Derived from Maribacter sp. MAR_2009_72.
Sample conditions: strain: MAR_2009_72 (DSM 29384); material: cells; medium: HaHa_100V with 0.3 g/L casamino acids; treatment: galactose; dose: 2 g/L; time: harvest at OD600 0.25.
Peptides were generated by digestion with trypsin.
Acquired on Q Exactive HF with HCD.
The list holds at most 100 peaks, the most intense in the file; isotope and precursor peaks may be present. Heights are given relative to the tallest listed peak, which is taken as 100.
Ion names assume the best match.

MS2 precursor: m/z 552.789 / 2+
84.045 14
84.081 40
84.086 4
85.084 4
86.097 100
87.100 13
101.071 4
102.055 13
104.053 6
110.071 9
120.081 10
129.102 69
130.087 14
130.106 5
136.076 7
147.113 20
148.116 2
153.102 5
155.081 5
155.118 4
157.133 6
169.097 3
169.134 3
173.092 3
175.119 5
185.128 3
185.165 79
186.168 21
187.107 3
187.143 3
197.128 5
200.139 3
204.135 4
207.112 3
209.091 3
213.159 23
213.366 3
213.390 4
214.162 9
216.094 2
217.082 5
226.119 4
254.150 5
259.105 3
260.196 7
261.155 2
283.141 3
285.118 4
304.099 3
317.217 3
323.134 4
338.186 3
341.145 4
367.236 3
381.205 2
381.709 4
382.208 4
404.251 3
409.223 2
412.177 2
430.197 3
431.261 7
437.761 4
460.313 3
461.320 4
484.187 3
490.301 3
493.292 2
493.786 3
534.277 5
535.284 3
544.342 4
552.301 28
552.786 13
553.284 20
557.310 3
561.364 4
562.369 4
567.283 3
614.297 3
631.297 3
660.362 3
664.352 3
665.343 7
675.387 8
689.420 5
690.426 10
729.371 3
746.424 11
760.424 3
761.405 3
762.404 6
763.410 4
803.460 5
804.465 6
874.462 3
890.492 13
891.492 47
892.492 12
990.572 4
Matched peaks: immonium L/I at 86.097, y1-H2O at 129.102, immonium K-NH3 at 84.081, y1 at 147.113, y1-NH3 at 130.087, parent++ at 552.786, immonium L/I isotope at 87.100, y8 at 746.424, y7 at 675.387, y5 at 431.261, immonium M at 104.053, y1-H2O isotope at 130.106, b3-H2O at 341.145, y2 at 204.135, immonium K-NH3 isotope at 85.084, y9++ at 437.761, y6 at 544.342, y3 at 317.217, y2-NH3 at 187.107, b4 at 430.197, y1 isotope at 148.116, b4-H2O at 412.177
First choice: DDKAMIGGLGK, 0.99
Modifications: none; Calculated mass: 1103.5645 Da; Share of listed intensity explained: 39%